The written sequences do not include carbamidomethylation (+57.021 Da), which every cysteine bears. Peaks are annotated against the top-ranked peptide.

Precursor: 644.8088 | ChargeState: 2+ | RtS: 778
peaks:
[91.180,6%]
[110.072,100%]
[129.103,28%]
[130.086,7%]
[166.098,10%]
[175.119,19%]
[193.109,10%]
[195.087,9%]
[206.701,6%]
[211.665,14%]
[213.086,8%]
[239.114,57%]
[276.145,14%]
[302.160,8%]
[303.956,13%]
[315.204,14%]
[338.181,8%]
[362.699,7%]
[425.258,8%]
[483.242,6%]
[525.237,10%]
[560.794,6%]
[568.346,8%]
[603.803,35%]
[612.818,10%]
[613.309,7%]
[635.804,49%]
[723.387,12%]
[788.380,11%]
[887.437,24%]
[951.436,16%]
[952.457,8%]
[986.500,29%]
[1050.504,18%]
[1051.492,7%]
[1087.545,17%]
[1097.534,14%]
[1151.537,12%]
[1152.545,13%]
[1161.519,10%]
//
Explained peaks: 175.119 is y1 +R; 425.258 is y3 +HI; 788.380 is y6 +SM[Oxidation]E; 951.436 is y7 +Y; 1050.504 is y8 +V; 1151.537 is y9 +T; 239.114 is b2 +HT; 338.181 is b3 +V; 887.437 is y7-CH4SO; 986.500 is y8-CH4SO; 483.242 is b4-H2O; 635.804 is p-H2O 2+; 110.072 is imm H; 1152.545 is y9 M+1
Candidates:
1. HTVYSM[Oxidation]EHIR: 0.99
Formula: C55H85N17O17S | Theoretical neutral mass: 1287.6030 Da | Explained intensity: 56% | Bonds covered: 6 of 9 | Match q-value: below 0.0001 | Source protein: Alpha-actinin-3 (Actn3, O88990) | Protein positions: 718-727 | Protein's organism: Mus musculus | Measured neutral mass: 1287.603 Da

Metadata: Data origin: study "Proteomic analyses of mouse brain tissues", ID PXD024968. Source organism: Mus musculus. enzyme=trypsin. Instrument: Q Exactive HF; fragmentation: HCD.